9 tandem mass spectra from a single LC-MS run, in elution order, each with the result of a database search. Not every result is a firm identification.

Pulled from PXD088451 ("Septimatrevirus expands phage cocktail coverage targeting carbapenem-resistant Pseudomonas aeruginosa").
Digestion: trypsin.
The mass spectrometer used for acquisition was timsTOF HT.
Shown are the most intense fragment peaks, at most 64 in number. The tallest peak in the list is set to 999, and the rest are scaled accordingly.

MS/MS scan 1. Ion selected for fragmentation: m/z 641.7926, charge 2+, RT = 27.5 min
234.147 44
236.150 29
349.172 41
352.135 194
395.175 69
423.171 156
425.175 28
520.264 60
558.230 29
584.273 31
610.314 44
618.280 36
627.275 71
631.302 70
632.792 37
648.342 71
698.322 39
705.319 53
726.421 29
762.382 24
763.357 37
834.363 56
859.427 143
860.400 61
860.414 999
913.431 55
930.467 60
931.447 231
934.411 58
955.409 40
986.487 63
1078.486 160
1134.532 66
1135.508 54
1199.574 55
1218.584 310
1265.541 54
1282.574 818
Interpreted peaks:
234.147: y2
349.172: y3
763.357: y7
860.414: y8
931.447: y9
1078.486: y10
1135.508: y11
352.135: b3
423.171: b4
934.411: b9
631.302: y6-18
395.175: a4
632.792: prec-18^2
1282.574: prec
627.275: int PNQATN[+0.9840]
Interpretation: FGM[+15.9949]APNQATN[+0.9840]SK
Confidence: 0.70
Could also be: FGM[+15.9949]APN[+0.9840]QATNSK (prob. 0.30)

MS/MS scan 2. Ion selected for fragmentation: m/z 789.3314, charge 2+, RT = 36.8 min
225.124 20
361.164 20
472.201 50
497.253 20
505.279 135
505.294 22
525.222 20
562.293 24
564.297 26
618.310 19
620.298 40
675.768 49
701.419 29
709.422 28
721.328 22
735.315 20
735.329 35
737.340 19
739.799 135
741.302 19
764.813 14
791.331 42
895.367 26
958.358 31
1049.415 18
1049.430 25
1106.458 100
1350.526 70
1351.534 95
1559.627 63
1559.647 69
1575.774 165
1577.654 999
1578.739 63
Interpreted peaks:
505.279: y4
620.298: y5
735.329: y6
895.367: y7
1049.430: y9
525.222: y9^2
1106.458: y10
1350.526: y12
675.768: y12^2
739.799: y13^2
472.201: b4
958.358: b9
1577.654: prec
1351.534: y12 iso1
Interpretation: VQN[+0.9840]EGPGC[+57.0215]DDPNFK
Confidence: 0.95

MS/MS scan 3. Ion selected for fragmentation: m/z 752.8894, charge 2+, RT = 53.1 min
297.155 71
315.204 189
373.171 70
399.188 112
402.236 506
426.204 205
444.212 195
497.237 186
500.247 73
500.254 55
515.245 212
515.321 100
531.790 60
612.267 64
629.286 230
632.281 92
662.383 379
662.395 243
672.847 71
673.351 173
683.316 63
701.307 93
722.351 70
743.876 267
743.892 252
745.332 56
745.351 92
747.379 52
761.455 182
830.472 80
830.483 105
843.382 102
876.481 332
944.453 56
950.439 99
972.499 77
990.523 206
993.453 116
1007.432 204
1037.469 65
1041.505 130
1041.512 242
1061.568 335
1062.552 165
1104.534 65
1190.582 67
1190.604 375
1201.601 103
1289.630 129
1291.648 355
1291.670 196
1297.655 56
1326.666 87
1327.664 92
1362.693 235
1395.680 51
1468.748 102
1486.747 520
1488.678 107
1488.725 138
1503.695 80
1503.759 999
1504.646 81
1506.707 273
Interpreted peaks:
315.204: y3
402.236: y4
515.321: y5
662.383: y6
761.455: y7
876.481: y8
990.523: y9
1061.568: y10
1190.604: y11
1291.648: y12
1362.693: y13
444.212: b5
515.245: b6
629.286: b7
843.382: b9
1190.582: b12
972.499: y9-18
672.847: y13-18^2
297.155: b4-18
426.204: b5-18
497.237: b6-18
612.267: b7-17
743.876: prec-18^2
373.171: int AATE
Interpretation: AAATEANN[+0.9840]VFLSPAK
Confidence: 0.99

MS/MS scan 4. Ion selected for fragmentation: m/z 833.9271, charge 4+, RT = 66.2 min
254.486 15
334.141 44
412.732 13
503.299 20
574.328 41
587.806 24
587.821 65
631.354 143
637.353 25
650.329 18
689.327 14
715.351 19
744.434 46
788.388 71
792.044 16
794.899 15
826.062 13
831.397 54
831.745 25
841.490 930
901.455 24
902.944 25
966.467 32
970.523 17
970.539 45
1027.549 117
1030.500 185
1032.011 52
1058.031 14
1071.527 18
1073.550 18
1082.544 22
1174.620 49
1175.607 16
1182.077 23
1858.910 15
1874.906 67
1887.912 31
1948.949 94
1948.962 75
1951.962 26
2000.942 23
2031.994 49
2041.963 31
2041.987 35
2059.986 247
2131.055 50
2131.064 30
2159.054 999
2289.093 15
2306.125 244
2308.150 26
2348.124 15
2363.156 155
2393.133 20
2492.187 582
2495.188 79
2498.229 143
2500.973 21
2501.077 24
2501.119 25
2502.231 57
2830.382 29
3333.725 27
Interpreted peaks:
503.299: y4
574.328: y5
631.354: y6
744.434: y7
841.490: y8
970.539: y9
1027.549: y10
1174.620: y11
587.821: y11^2
637.353: y12^2
1073.550: b10
794.899: b14^2
1874.906: b18
966.467: b19^2
2059.986: b20
1030.500: b20^2
2159.054: b21
2306.125: b22
2363.156: b23
1182.077: b23^2
788.388: b23^3
2492.187: b24
831.397: b24^3
901.455: b26^3
2830.382: b28
412.732: y8-17^2
2041.963: b20-18
1071.527: b21-17^2
2289.093: b22-17
2031.994: a20
2131.064: a21
334.141: int FGE
Interpretation: ATGVYPHAIYDQSK[+57.0215]SGAAGQVFGEPIGAQSLR
Confidence: 0.25
Could also be: [+57.0215]-ATGVYPHAIYDQSKSGAAGQVFGEPIGAQSLR (prob. 0.10)

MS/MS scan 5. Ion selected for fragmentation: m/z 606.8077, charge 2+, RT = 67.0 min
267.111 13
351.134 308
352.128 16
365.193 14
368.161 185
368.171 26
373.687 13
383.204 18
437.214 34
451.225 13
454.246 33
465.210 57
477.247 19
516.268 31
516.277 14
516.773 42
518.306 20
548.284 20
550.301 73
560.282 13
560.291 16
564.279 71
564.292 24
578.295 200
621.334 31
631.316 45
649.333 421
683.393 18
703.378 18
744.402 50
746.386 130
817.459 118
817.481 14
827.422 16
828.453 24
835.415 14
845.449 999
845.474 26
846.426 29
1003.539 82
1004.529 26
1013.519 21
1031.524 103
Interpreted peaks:
368.161: y2
564.279: y4
465.210: b4
578.295: b5
649.333: b6
746.386: b7
845.449: b8
1031.524: b9
516.268: b9^2
560.282: b5-18
631.316: b6-18
1013.519: b9-18
437.214: a4
550.301: a5
621.334: a6
817.459: a8
1003.539: a9
267.111: int EH
454.246: int APVW
477.247: int PEHI
548.284: int PEHIA
Interpretation: TPEHIAPVWY
Confidence: 0.99

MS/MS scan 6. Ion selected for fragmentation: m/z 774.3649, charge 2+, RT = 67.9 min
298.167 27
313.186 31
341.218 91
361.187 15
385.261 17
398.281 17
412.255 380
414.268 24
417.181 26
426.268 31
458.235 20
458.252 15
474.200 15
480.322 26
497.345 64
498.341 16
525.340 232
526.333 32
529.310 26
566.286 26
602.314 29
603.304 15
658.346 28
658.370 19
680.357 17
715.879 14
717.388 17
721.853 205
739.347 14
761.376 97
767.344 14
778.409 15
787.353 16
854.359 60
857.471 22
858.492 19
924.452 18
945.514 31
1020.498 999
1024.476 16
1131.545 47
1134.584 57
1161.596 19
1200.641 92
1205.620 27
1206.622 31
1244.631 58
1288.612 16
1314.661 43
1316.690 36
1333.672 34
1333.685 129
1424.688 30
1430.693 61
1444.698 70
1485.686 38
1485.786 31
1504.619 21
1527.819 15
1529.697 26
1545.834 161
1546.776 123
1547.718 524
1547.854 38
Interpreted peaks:
767.344: y6
854.359: y7
1024.476: y9
Interpretation: FVEFAVSQDSDFR selected as M+1
Confidence: 0.45

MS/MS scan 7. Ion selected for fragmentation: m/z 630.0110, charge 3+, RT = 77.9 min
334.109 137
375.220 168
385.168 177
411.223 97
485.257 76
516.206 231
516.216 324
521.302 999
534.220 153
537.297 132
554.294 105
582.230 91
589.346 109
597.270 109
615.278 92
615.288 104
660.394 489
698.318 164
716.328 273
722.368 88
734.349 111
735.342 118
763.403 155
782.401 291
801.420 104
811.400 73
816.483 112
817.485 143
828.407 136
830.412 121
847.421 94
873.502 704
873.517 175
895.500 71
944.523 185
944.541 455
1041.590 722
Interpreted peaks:
375.220: y3
589.346: y5
660.394: y6
816.483: y8
873.502: y9
944.541: y10
1041.590: y11
521.302: y11^2
534.220: b5
734.349: b7
847.421: b8
516.216: b5-18
615.278: b6-18
716.328: b7-18
334.109: int MSD
Interpretation: TVMSDVTIPAGGVATIDIK
Confidence: 0.99

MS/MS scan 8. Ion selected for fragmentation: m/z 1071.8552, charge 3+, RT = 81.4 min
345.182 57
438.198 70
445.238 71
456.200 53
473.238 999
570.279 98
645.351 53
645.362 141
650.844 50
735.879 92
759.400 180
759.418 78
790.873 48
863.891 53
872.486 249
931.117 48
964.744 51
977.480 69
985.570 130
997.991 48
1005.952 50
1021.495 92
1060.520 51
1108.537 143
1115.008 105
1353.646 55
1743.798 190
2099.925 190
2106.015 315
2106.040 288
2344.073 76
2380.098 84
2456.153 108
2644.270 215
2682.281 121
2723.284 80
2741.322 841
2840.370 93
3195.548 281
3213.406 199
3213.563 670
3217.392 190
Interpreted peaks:
645.362: y5
759.400: y6
872.486: y7
985.570: y8
735.879: y14^2
2106.015: y20
2644.270: y26
2741.322: y27
2840.370: y28
473.238: b5
570.279: b6
1021.495: b11
1108.537: b12
1743.798: b18
2099.925: b23
2682.281: b28
2723.284: y27-18
456.200: b5-17
445.238: a5
3213.563: prec
Interpretation: SGTQVPPPADASPGGNFYGGGNAEILNLDEIR
Confidence: 0.90

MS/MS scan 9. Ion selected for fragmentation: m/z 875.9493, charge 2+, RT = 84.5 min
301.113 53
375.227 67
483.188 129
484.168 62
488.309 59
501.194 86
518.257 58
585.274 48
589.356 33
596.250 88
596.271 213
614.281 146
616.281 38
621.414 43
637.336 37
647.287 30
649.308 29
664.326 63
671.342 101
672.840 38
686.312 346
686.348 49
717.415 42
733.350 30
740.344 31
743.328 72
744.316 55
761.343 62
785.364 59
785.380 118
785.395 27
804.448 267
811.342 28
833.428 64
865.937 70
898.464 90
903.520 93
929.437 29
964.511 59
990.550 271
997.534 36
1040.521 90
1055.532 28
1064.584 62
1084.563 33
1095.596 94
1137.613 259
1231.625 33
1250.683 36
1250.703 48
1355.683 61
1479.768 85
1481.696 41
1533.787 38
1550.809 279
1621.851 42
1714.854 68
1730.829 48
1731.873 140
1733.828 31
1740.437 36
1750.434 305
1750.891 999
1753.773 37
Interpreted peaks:
375.227: y3
488.309: y4
589.356: y5
717.415: y6
804.448: y7
903.520: y8
990.550: y9
1137.613: y10
1250.703: y11
1479.768: y13
1550.809: y14
1621.851: y15
501.194: b5
614.281: b6
761.343: b7
1533.787: y14-17
483.188: b5-18
484.168: b5-17
596.271: b6-18
744.316: b7-17
929.437: b9-18
733.350: a7
1750.891: prec
301.113: int ANN[+0.9840]
Interpretation: EAANN[+0.9840]IFSVSQTLLDK
Confidence: 0.55
Could also be: EAAN[+0.9840]NIFSVSQTLLDK (prob. 0.40)